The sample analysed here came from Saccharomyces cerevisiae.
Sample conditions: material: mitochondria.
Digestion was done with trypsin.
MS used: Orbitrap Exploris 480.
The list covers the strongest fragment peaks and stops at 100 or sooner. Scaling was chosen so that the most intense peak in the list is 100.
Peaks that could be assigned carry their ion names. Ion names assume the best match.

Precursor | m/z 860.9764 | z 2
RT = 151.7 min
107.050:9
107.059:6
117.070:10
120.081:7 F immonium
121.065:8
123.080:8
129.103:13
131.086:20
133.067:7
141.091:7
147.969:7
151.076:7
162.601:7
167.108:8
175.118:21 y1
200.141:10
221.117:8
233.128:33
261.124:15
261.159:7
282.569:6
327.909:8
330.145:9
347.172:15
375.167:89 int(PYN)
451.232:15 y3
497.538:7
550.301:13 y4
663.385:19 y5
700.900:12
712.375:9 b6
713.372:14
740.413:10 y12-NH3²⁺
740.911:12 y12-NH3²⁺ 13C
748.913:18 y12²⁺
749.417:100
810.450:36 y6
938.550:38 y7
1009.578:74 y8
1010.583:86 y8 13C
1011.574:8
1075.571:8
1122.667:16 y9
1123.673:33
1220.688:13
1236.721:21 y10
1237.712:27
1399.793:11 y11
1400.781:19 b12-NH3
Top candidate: [-17.0265]-QIPYNIAKFLVFER
Match confidence: 99%
Chemical formula: C84H125N19O20 | Calculated mass: 1719.9348 Da | Error: +2.0 ppm | Cleavages seen: 11 of 13 | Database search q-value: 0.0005 | Protein: Mitochondrial phosphate carrier protein (MIR1, P23641) | Position in protein: 180-193 | Taxon: Saccharomyces cerevisiae | Precursor neutral mass: 1719.938 Da